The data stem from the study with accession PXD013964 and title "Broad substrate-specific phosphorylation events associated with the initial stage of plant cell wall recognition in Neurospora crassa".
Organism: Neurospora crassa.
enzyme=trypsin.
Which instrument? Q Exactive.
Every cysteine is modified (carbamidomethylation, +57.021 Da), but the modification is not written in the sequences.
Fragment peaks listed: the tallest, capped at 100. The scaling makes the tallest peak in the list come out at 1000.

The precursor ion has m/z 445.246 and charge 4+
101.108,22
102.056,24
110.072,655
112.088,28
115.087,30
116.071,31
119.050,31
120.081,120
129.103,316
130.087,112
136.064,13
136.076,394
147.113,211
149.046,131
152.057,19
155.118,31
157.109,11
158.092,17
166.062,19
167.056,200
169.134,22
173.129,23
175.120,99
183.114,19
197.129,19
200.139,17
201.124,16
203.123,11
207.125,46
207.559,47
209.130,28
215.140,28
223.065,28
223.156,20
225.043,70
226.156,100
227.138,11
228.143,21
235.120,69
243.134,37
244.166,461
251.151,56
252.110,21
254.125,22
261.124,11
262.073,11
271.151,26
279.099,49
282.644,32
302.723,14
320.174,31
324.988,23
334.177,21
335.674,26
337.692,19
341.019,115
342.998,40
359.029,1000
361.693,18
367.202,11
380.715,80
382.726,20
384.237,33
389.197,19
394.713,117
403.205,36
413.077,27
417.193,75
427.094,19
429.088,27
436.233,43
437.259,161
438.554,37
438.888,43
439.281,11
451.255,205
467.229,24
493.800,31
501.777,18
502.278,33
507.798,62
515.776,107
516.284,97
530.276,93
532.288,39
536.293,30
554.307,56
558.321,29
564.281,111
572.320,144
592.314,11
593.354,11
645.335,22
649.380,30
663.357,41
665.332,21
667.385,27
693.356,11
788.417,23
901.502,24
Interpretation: LNRPVSPHLEIYDPK (firm)
Chemical formula: C81H128N22O23
Theoretical neutral mass: 1776.9523 Da
Intensity explained: 40%
Taxon: Neurospora crassa
Observed mass: 1776.955 Da
Order not fixed by the main ion series: L1-R3, P4-S6, I11-D13
Labelled peaks: 101.108 immonium K, 102.056 immonium E, 110.072 immonium H, 112.088 immonium R-NH3, 129.103 y1-H2O, 130.087 y1-NH3, 136.076 immonium Y, 147.113 y1, 200.139 a2, 226.156 y2-H2O, 227.138 y2-NH3, 244.166 y2, 382.726 b7^2, 384.237 b3, 451.255 b8^2, 507.798 b9^2, 572.320 b10^2, 649.380 b6-H2O, 667.385 b6, 901.502 b8